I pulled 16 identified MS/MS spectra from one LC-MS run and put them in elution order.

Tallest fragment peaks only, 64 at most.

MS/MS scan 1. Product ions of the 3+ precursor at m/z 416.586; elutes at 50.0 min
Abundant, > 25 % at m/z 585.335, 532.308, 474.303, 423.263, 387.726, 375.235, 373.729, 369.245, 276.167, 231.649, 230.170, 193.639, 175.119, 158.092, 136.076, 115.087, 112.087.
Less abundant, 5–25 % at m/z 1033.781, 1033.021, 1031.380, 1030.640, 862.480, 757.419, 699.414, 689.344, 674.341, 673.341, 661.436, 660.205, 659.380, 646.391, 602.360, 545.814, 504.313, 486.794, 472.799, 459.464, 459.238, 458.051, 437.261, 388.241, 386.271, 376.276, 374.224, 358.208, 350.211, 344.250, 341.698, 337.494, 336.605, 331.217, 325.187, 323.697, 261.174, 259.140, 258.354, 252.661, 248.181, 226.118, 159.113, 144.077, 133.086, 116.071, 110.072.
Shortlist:
1) [TMT6plex]-RYPQVVTR 0.99
Molecular formula: C53[13C]4H95N16[15N]O14
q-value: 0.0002
Stretches of unproven order: none
Marked peaks: 112.087 -> imm R-NH3, 136.076 -> imm Y, 158.092 -> y1-NH3, 175.119 -> y1, 193.639 -> b1^2, 226.118 -> internal-PQ, 230.170 -> tag ion, 259.140 -> y2-NH3, 276.167 -> y2, 323.697 -> b3^2, 325.187 -> internal-PQV, 341.698 -> y6-NH3^2, 350.211 -> y6^2, 358.208 -> y3-NH3, 375.235 -> y3, 386.271 -> b1, 387.726 -> b4^2, 437.261 -> b5^2, 474.303 -> y4, 486.794 -> b6^2, 532.308 -> b2-NH3, 585.335 -> y5-NH3, 602.360 -> y5, 646.391 -> b3, 699.414 -> y6, 757.419 -> b4-NH3, 862.480 -> y7

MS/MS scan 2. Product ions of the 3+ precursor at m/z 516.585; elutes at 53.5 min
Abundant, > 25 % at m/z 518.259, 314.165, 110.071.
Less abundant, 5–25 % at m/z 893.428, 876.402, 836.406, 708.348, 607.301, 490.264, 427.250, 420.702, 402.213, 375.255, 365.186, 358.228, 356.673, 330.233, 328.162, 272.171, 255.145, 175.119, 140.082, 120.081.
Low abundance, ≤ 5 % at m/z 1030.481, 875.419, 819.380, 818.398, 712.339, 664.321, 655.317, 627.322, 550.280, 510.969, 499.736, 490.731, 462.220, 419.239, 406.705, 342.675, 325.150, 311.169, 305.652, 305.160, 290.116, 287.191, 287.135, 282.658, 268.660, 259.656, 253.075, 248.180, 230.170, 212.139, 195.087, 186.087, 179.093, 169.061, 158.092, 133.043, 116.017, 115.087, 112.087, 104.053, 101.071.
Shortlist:
1) [TMT6plex]-GAC[Carbamidomethyl]HGQTGMFPR 0.99
Molecular formula: C62[13C]4H103N20[15N]O18S2
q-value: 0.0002
Taxon: Mus musculus
Stretches of unproven order: none
Marked peaks: 101.071 -> imm Q, 104.053 -> imm M, 110.071 -> imm H, 112.087 -> imm R-NH3, 120.081 -> imm F, 133.043 -> imm C(cam), 158.092 -> y1-NH3, 175.119 -> y1, 186.087 -> internal-GQ, 195.087 -> internal-HG, 230.170 -> tag ion, 255.145 -> y2-NH3, 272.171 -> y2, 287.135 -> internal-GQT, 287.191 -> b1, 290.116 -> internal-TGM, 328.162 -> b4^2, 330.233 -> a2, 356.673 -> b5^2, 358.228 -> b2, 402.213 -> y3-NH3, 419.239 -> y3, 420.702 -> b6^2, 462.220 -> b7-H2O^2, 490.264 -> a3, 490.731 -> b8-H2O^2, 499.736 -> b8^2, 518.259 -> b3, 550.280 -> y4, 607.301 -> y5, 627.322 -> a4, 655.317 -> b4, 708.348 -> y6, 712.339 -> b5, 818.398 -> y7-H2O, 819.380 -> y7-NH3, 836.406 -> y7, 875.419 -> y8-H2O, 876.402 -> y8-NH3, 893.428 -> y8, 1030.481 -> y9

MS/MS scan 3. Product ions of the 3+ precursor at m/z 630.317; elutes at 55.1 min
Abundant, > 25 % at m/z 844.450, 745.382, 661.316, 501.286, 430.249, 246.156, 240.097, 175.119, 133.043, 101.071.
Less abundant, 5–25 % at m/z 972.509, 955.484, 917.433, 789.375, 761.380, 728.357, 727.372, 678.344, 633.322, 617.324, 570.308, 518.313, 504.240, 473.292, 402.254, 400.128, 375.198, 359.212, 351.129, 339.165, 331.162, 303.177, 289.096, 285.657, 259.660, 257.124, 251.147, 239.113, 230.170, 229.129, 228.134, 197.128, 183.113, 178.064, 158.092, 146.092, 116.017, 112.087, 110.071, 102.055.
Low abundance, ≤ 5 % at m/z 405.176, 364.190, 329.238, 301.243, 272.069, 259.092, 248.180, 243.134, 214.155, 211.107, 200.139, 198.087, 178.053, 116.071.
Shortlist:
1) [TMT6plex]-EAAC[Carbamidomethyl]QQQVQIEEAR 0.99
Molecular formula: C74[13C]4H130N23[15N]O28S
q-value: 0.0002
Taxon: Mus musculus
Stretches of unproven order: none
Marked peaks: 101.071 -> imm Q, 102.055 -> imm E, 112.087 -> imm R-NH3, 133.043 -> imm C(cam), 158.092 -> y1-NH3, 175.119 -> y1, 200.139 -> internal-QV-CO, 228.134 -> internal-QV, 229.129 -> y2-NH3, 230.170 -> tag ion, 243.134 -> internal-IE, 246.156 -> y2, 257.124 -> internal-QQ, 259.092 -> internal-EE, 289.096 -> internal-C[Carbamidomethyl]Q, 359.212 -> b1, 364.190 -> y6-H2O^2, 375.198 -> y3, 402.254 -> a2, 430.249 -> b2, 473.292 -> a3, 501.286 -> b3, 504.240 -> y4, 617.324 -> y5, 633.322 -> a4, 661.316 -> b4, 727.372 -> y6-H2O, 728.357 -> y6-NH3, 745.382 -> y6, 761.380 -> a5, 789.375 -> b5, 844.450 -> y7, 917.433 -> b6, 955.484 -> y8-NH3, 972.509 -> y8

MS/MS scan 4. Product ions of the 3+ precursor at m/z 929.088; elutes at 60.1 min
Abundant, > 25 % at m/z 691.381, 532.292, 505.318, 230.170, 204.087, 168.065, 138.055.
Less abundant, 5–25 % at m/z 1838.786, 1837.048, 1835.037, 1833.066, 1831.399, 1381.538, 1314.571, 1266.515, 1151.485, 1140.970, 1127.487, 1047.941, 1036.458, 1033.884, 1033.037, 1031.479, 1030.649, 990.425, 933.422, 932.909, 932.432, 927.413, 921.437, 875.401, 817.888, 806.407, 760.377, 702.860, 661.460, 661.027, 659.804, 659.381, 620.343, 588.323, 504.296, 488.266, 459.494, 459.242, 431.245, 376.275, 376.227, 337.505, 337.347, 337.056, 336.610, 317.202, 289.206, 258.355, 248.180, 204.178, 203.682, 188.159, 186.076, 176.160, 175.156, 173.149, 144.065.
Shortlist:
1) [TMT6plex]-SNTPMGDK[TMT6plex]DDDDDDDADEK[TMT6plex] 0.99
Molecular formula: C103[13C]12H180N25[15N]3O49S
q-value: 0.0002
Taxon: Mus musculus
Stretches of unproven order: P4-M5, G6-D7, K8-D9
Marked peaks: 230.170 -> tag ion, 289.206 -> a1, 317.202 -> b1, 376.275 -> y1, 431.245 -> b2, 504.296 -> a3, 505.318 -> y2, 532.292 -> b3, 620.343 -> y3, 691.381 -> y4, 702.860 -> b9^2, 760.377 -> b5, 806.407 -> y5, 817.888 -> b11^2, 875.401 -> b12^2, 921.437 -> y6, 927.413 -> y12^2, 932.432 -> b7, 932.909 -> b13^2, 990.425 -> b14^2, 1036.458 -> y7, 1047.941 -> b15^2, 1127.487 -> y16^2, 1140.970 -> b17^2, 1151.485 -> y8, 1266.515 -> y9, 1381.538 -> y10

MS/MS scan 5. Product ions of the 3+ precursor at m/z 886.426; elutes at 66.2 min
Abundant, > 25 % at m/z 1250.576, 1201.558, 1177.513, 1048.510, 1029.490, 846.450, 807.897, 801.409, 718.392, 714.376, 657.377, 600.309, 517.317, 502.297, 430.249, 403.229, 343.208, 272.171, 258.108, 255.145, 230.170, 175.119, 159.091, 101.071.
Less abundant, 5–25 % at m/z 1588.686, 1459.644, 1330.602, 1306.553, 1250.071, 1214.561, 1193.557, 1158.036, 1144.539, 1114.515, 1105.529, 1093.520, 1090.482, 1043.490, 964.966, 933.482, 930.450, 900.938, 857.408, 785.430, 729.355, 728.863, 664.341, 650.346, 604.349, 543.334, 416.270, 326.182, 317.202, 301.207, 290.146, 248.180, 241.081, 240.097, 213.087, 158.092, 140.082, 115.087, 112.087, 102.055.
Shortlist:
1) [TMT6plex]-AELNQQREEEGTWQEQEAPR 0.99
Molecular formula: C108[13C]4H174N33[15N]O41
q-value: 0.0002
Taxon: Mus musculus
Stretches of unproven order: Q6-R7
Marked peaks: 101.071 -> imm Q, 102.055 -> imm E, 112.087 -> imm R-NH3, 158.092 -> y1-NH3, 159.091 -> imm W, 175.119 -> y1, 230.170 -> tag ion, 240.097 -> internal-QE-H2O, 255.145 -> y2-NH3, 258.108 -> internal-QE, 272.171 -> y2, 301.207 -> b1, 326.182 -> y3-NH3, 343.208 -> y3, 430.249 -> b2, 543.334 -> b3, 600.309 -> y5, 657.377 -> b4, 664.341 -> b9^2, 728.863 -> b10^2, 729.355 -> y6, 785.430 -> b5, 807.897 -> b12^2, 857.408 -> y7, 900.938 -> b13^2, 964.966 -> b14^2, 1029.490 -> b15^2, 1043.490 -> y8, 1093.520 -> b16^2, 1114.515 -> y18^2, 1144.539 -> y9, 1158.036 -> b17^2, 1193.557 -> b18^2, 1201.558 -> y10, 1330.602 -> y11, 1459.644 -> y12, 1588.686 -> y13

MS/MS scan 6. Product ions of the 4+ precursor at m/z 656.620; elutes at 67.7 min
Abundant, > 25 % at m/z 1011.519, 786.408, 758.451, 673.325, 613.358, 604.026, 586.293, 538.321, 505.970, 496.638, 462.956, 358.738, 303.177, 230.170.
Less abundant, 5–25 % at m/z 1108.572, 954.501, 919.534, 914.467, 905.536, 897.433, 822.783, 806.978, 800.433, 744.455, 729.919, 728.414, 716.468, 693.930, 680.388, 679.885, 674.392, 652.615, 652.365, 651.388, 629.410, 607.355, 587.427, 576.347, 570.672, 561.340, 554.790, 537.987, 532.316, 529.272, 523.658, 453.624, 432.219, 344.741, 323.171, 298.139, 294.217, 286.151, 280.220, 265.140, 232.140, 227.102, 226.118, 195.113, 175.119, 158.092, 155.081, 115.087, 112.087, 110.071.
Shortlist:
1) [TMT6plex]-K[TMT6plex]EPSK[TMT6plex]EEPPQLSGPEAGR 0.99
Molecular formula: C106[13C]12H194N27[15N]3O36
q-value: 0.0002
Taxon: Mus musculus
Stretches of unproven order: P3-K5
Marked peaks: 112.087 -> imm R-NH3, 155.081 -> internal-GP, 158.092 -> y1-NH3, 175.119 -> y1, 195.113 -> internal-PP, 226.118 -> internal-PQ, 227.102 -> internal-EP, 230.170 -> tag ion, 232.140 -> y2, 265.140 -> y5^2, 286.151 -> y3-NH3, 294.217 -> b1^2, 298.139 -> internal-PEA, 303.177 -> y3, 323.171 -> internal-PPQ, 358.738 -> b2^2, 432.219 -> y4, 462.956 -> b6^3, 505.970 -> b7^3, 529.272 -> y5, 538.321 -> b8^3, 554.790 -> y11^2, 570.672 -> b9^3, 586.293 -> y6, 587.427 -> b1, 613.358 -> b10^3, 629.410 -> b5^2, 652.365 -> p-NH3^4, 652.615 -> p-NH3^4 isotope, 673.325 -> y7, 693.930 -> b6^2, 716.468 -> b2, 758.451 -> b7^2, 786.408 -> y8, 800.433 -> internal-PSK[TMT6plex]EE, 806.978 -> b8^2, 897.433 -> y9-NH3, 914.467 -> y9, 919.534 -> b10^2, 954.501 -> y16^2, 1011.519 -> y10, 1108.572 -> y11

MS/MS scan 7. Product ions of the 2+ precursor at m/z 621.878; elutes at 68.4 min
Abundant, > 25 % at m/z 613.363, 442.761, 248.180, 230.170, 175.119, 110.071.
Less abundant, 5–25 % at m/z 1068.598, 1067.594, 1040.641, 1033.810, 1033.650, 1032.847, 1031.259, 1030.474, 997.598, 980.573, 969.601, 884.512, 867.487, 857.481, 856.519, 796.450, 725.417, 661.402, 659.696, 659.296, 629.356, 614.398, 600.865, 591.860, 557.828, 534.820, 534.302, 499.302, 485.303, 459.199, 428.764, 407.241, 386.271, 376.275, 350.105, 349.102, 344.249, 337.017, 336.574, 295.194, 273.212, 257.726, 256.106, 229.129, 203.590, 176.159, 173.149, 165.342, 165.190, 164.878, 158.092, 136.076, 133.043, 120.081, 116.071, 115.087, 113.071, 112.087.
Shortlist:
1) [TMT6plex]-RNELAALAR 0.98
Molecular formula: C50[13C]4H96N17[15N]O15
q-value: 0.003
Taxon: Mus musculus
Stretches of unproven order: N2-E3, L4-A5
Marked peaks: 112.087 -> imm R-NH3, 158.092 -> y1-NH3, 175.119 -> y1, 229.129 -> y2-NH3, 230.170 -> tag ion, 386.271 -> b1, 407.241 -> b5^2, 442.761 -> b6^2, 499.302 -> b7^2, 534.820 -> b8^2, 613.363 -> p-NH3^2, 614.398 -> y6, 629.356 -> b3, 725.417 -> b4-NH3, 796.450 -> b5-NH3, 856.519 -> a6, 857.481 -> y8, 867.487 -> b6-NH3, 884.512 -> b6, 969.601 -> a7, 980.573 -> b7-NH3, 997.598 -> b7

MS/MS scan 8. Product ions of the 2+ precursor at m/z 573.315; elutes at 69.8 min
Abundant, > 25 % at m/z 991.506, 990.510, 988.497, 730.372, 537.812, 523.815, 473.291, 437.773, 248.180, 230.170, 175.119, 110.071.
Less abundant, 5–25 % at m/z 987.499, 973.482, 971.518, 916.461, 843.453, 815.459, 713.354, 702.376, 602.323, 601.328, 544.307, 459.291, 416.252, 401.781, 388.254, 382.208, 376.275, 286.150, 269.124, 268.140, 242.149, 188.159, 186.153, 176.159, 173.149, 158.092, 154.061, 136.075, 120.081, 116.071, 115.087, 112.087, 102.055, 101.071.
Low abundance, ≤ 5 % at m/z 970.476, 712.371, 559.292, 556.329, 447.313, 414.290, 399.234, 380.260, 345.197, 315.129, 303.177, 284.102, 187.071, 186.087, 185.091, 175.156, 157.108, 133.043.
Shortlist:
1) [TMT6plex]-WQGELQR 0.99
Molecular formula: C48[13C]4H81N14[15N]O14
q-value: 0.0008
Taxon: Mus musculus
Stretches of unproven order: none
Marked peaks: 101.071 -> imm Q, 102.055 -> imm E, 112.087 -> imm R-NH3, 157.108 -> y1-H2O, 158.092 -> y1-NH3, 175.119 -> y1, 230.170 -> tag ion, 286.150 -> y2-NH3, 303.177 -> y2, 315.129 -> internal-QGE, 388.254 -> a1, 399.234 -> y3-NH3, 416.252 -> b1, 544.307 -> b2, 601.328 -> b3, 602.323 -> y5, 702.376 -> a4, 730.372 -> b4, 815.459 -> a5, 843.453 -> b5, 971.518 -> b6

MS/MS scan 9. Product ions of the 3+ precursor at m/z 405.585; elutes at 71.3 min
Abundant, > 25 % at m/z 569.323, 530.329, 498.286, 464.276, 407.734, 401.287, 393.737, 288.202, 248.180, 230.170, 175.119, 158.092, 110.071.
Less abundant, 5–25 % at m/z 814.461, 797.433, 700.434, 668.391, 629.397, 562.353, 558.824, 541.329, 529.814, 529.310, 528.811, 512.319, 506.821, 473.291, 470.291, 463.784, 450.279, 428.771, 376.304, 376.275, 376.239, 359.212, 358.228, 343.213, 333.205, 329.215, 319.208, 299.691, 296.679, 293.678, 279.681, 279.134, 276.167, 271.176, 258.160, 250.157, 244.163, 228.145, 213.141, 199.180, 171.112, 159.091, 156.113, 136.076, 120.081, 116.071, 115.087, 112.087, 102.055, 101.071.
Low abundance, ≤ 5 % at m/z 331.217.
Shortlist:
1) [TMT6plex]-ERAVELLR 0.99
Molecular formula: C50[13C]4H96N15[15N]O15
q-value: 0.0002
Taxon: Mus musculus
Stretches of unproven order: none
Marked peaks: 102.055 -> imm E, 112.087 -> imm R-NH3, 158.092 -> y1-NH3, 171.112 -> internal-AV, 175.119 -> y1, 228.145 -> internal-RA, 230.170 -> tag ion, 258.160 -> b2^2, 271.176 -> y2-NH3, 288.202 -> y2, 293.678 -> b3^2, 331.217 -> a1, 343.213 -> b4^2, 359.212 -> b1, 401.287 -> y3, 407.734 -> b5^2, 428.771 -> y7^2, 464.276 -> b6^2, 498.286 -> b2-NH3, 512.319 -> y4-H2O, 530.329 -> y4, 569.323 -> b3-NH3, 629.397 -> y5, 668.391 -> b4-NH3, 700.434 -> y6, 797.433 -> b5-NH3, 814.461 -> b5

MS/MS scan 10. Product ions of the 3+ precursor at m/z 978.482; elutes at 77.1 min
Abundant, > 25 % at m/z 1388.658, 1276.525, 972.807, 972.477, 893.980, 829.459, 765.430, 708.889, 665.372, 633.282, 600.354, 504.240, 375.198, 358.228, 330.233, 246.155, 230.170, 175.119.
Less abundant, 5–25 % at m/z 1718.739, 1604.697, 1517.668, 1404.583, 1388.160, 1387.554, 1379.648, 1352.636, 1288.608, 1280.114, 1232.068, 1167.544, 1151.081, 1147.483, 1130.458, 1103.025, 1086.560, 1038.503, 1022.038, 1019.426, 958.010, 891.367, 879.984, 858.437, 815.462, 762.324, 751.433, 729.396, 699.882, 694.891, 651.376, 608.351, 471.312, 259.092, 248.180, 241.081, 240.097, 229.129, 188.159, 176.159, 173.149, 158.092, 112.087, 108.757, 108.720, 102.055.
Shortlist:
1) [TMT6plex]-QLEEEK[TMT6plex]NSLQEQQEEEEEAR 0.99
Molecular formula: C115[13C]8H199N31[15N]2O49
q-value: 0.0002
Taxon: Mus musculus
Stretches of unproven order: none
Marked peaks: 102.055 -> imm E, 112.087 -> imm R-NH3, 158.092 -> y1-NH3, 175.119 -> y1, 229.129 -> y2-NH3, 230.170 -> tag ion, 241.081 -> internal-EE-H2O, 246.155 -> y2, 259.092 -> internal-EE, 330.233 -> a1, 358.228 -> b1, 375.198 -> y3, 471.312 -> b2, 504.240 -> y4, 600.354 -> b3, 608.351 -> b6^2, 633.282 -> y5, 665.372 -> b7^2, 699.882 -> b8-H2O^2, 708.889 -> b8^2, 729.396 -> b4, 762.324 -> y6, 765.430 -> b9^2, 829.459 -> b10^2, 858.437 -> b5, 891.367 -> y7, 893.980 -> b11^2, 958.010 -> b12^2, 972.477 -> p-H2O^3, 972.807 -> p-NH3^3, 1019.426 -> y8, 1022.038 -> b13^2, 1038.503 -> y15^2, 1086.560 -> b14^2, 1103.025 -> y16^2, 1130.458 -> y9-NH3, 1147.483 -> y9, 1151.081 -> b15^2, 1167.544 -> y17^2, 1232.068 -> y18^2, 1276.525 -> y10, 1280.114 -> b17^2, 1288.608 -> y19^2, 1387.554 -> y11-NH3, 1404.583 -> y11, 1517.668 -> y12, 1604.697 -> y13, 1718.739 -> y14

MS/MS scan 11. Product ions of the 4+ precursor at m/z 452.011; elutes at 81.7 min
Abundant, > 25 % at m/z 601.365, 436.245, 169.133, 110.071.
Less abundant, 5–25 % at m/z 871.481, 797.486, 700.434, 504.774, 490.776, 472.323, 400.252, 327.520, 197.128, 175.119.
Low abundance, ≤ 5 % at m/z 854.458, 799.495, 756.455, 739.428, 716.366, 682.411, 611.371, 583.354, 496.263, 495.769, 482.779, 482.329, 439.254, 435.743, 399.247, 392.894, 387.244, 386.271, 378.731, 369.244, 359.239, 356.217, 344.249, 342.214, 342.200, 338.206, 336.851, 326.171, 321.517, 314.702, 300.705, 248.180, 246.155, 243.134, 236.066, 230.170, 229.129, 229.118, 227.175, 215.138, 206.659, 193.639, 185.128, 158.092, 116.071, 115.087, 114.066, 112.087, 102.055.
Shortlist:
1) [TMT6plex]-RLEAGDHPVELLAR 0.99
Molecular formula: C76[13C]4H134N23[15N]O23
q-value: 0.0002
Taxon: Mus musculus
Stretches of unproven order: L2-E3, A4-G5
Marked peaks: 102.055 -> imm E, 110.071 -> imm H, 112.087 -> imm R-NH3, 158.092 -> y1-NH3, 169.133 -> internal-PV-CO, 175.119 -> y1, 185.128 -> internal-LA, 193.639 -> b1^2, 197.128 -> internal-PV, 215.138 -> internal-LE-CO, 227.175 -> internal-LL, 229.118 -> internal-VE, 229.129 -> y2-NH3, 230.170 -> tag ion, 243.134 -> internal-LE, 246.155 -> y2, 314.702 -> b3^2, 326.171 -> internal-PVE, 336.851 -> b7^3, 338.206 -> internal-ELL-H2O, 342.200 -> internal-VEL, 342.214 -> y3-NH3, 356.217 -> internal-ELL, 359.239 -> y3, 378.731 -> b5^2, 386.271 -> b1, 399.247 -> y7^2, 436.245 -> b6^2, 439.254 -> internal-PVEL, 472.323 -> y4, 482.329 -> b2-NH3, 495.769 -> b7-H2O^2, 496.263 -> b7-NH3^2, 504.774 -> b7^2, 583.354 -> y5-H2O, 601.365 -> y5, 611.371 -> b3-NH3, 682.411 -> b4-NH3, 700.434 -> y6, 739.428 -> b5-NH3, 756.455 -> b5, 797.486 -> y7, 854.458 -> b6-NH3, 871.481 -> b6

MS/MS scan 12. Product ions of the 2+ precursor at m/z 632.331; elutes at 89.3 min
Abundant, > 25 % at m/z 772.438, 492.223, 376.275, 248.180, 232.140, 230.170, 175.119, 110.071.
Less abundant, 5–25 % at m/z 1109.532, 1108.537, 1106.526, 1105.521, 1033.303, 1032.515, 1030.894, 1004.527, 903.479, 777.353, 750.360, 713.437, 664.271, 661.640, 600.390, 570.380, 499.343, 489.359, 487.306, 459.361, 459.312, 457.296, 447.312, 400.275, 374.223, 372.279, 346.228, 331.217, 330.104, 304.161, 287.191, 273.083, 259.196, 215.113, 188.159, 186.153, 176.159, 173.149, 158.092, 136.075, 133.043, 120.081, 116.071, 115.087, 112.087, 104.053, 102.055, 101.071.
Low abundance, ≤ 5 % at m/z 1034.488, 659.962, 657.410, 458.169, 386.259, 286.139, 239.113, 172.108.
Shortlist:
1) [TMT6plex]-GSLLGDMEGR 0.99
Molecular formula: C49[13C]4H91N14[15N]O18S
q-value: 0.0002
Taxon: Mus musculus
Stretches of unproven order: none
Marked peaks: 102.055 -> imm E, 104.053 -> imm M, 112.087 -> imm R-NH3, 158.092 -> y1-NH3, 175.119 -> y1, 215.113 -> y2-NH3, 230.170 -> tag ion, 232.140 -> y2, 259.196 -> a1, 286.139 -> internal-LGD, 287.191 -> b1, 346.228 -> a2, 374.223 -> b2, 459.312 -> a3, 487.306 -> b3, 492.223 -> y4, 600.390 -> b4, 657.410 -> b5, 664.271 -> y6, 772.438 -> b6, 777.353 -> y7, 903.479 -> b7, 1004.527 -> a8, 1032.515 -> b8

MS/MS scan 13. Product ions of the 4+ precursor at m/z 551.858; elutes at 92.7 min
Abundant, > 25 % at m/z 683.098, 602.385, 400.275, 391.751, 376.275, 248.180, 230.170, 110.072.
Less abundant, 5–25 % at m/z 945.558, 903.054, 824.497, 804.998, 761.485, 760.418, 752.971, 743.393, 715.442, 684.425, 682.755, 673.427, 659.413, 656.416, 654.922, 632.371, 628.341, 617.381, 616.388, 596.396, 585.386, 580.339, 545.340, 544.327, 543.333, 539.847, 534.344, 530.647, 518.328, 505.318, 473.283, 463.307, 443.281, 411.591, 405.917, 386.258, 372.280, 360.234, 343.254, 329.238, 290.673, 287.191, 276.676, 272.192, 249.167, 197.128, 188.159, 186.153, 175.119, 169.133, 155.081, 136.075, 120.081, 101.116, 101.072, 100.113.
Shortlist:
1) [TMT6plex]-GIPVSPVRPK[TMT6plex]PIEK[TMT6plex] 0.99
Molecular formula: C94[13C]12H181N22[15N]3O24
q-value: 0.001
Taxon: Mus musculus
Stretches of unproven order: P3-V4, S5-R8, P9-I12
Marked peaks: 230.170 -> tag ion, 287.191 -> b1, 372.280 -> a2, 376.275 -> y1, 400.275 -> b2, 505.318 -> y2, 518.328 -> b8^2, 585.386 -> y6^2, 596.396 -> b4, 602.385 -> y12^3, 654.922 -> y7-NH3^2

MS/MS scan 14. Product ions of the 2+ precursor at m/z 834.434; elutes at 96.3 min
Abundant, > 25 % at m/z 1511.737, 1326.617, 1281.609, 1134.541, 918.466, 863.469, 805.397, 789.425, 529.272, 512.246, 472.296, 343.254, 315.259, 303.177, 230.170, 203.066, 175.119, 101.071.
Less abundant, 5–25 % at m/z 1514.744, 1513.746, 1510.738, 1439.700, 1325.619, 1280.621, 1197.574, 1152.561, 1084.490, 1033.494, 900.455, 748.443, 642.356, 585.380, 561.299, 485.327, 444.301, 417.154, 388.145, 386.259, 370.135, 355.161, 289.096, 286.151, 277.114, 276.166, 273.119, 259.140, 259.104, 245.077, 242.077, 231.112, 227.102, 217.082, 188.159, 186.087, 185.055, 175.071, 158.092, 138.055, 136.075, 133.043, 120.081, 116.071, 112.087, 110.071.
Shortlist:
1) [TMT6plex]-IELYDC[Carbamidomethyl]QQITR 0.99
Molecular formula: C69[13C]4H119N18[15N]O23S
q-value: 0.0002
Taxon: Mus musculus
Stretches of unproven order: C6-I9
Marked peaks: 101.071 -> imm Q, 112.087 -> imm R-NH3, 133.043 -> imm C(cam), 136.075 -> imm Y, 158.092 -> y1-NH3, 175.119 -> y1, 230.170 -> tag ion, 259.140 -> y2-NH3, 276.166 -> y2, 315.259 -> a1, 343.254 -> b1, 417.154 -> internal-C[Carbamidomethyl]QQ, 444.301 -> a2, 472.296 -> b2, 585.380 -> b3, 748.443 -> b4, 805.397 -> y6, 863.469 -> b5, 1134.541 -> b7-NH3, 1325.619 -> y10

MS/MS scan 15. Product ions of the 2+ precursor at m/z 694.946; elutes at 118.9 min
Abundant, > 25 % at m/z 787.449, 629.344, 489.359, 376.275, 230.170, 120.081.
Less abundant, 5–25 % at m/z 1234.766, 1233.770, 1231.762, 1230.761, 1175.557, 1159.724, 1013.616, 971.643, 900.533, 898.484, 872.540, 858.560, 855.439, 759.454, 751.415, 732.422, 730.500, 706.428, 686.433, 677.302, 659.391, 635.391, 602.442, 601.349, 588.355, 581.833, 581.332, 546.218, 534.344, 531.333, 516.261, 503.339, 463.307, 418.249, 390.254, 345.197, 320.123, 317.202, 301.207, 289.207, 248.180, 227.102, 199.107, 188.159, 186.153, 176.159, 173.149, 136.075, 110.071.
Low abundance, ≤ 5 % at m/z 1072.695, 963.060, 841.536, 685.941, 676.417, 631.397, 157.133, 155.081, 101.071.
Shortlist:
1) [TMT6plex]-STLQQLLK[TMT6plex] 0.99
Molecular formula: C57[13C]8H115N13[15N]2O17
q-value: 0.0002
Taxon: Mus musculus
Stretches of unproven order: none
Marked peaks: 101.071 -> imm Q, 230.170 -> tag ion, 289.207 -> a1, 317.202 -> b1, 376.275 -> y1, 390.254 -> a2, 418.249 -> b2, 489.359 -> y2, 503.339 -> a3, 531.333 -> b3, 602.442 -> y3, 631.397 -> a4, 659.391 -> b4, 685.941 -> p-H2O^2, 686.433 -> p-NH3^2, 730.500 -> y4, 759.454 -> a5, 787.449 -> b5, 841.536 -> y5-NH3, 858.560 -> y5, 872.540 -> a6, 900.533 -> b6, 971.643 -> y6, 1013.616 -> b7, 1072.695 -> y7

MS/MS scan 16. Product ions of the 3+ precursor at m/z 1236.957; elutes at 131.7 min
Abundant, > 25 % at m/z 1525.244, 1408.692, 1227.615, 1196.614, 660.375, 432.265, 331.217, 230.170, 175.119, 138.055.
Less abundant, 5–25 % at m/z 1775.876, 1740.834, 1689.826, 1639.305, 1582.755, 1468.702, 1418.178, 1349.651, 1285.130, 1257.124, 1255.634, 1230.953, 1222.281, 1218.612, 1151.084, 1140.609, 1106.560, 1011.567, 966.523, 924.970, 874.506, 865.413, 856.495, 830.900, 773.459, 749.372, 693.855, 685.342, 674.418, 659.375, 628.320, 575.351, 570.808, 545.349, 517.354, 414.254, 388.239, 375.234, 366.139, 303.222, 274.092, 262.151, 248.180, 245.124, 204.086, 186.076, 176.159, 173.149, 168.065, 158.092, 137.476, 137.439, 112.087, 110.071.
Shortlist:
1) [TMT6plex]-TTIDLTHEDNQYSIGNLRPDTEYEVSLISR 0.99
Molecular formula: C157[13C]4H255N42[15N]O57
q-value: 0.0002
Taxon: Mus musculus
Stretches of unproven order: S13-I14, G15-R18, P19-D20, T21-E22, Y23-E24, S26-L27
Marked peaks: 110.071 -> imm H, 112.087 -> imm R-NH3, 158.092 -> y1-NH3, 175.119 -> y1, 230.170 -> tag ion, 245.124 -> y2-NH3, 262.151 -> y2, 303.222 -> a1, 331.217 -> b1, 375.234 -> y3, 414.254 -> b2-H2O, 432.265 -> b2, 517.354 -> a3, 545.349 -> b3, 570.808 -> b8^2, 575.351 -> y5, 628.320 -> b9^2, 660.375 -> b4, 674.418 -> y6, 685.342 -> b10^2, 749.372 -> b11^2, 773.459 -> b5, 830.900 -> b12^2, 856.495 -> b6-H2O, 865.413 -> b13-H2O^2, 874.506 -> b6, 924.970 -> y16^2, 966.523 -> y8, 1011.567 -> b7, 1106.560 -> y19^2, 1140.609 -> b8, 1151.084 -> b18^2, 1196.614 -> y10, 1218.612 -> y21-H2O^2, 1227.615 -> y21^2, 1230.953 -> p-H2O^3, 1255.634 -> b9, 1257.124 -> b20^2, 1285.130 -> y22^2, 1349.651 -> y23^2, 1408.692 -> y12, 1418.178 -> y24^2, 1468.702 -> y25^2, 1525.244 -> y26^2, 1582.755 -> y27^2, 1639.305 -> y28^2, 1689.826 -> y29^2

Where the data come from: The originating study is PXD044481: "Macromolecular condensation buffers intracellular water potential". The sample analysed here came from Mus musculus. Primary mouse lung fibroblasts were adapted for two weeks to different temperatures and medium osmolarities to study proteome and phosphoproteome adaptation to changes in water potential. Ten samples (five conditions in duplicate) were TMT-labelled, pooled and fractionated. Sample details: material: primary lung fibroblasts; tmt channels: control, hypoosmotic, hyperosmotic, low temperature, high temperature (duplicates) mixed in one run. Digestion of the proteins employed trypsin. Fragmentation by HCD; spectra measured on Q Exactive.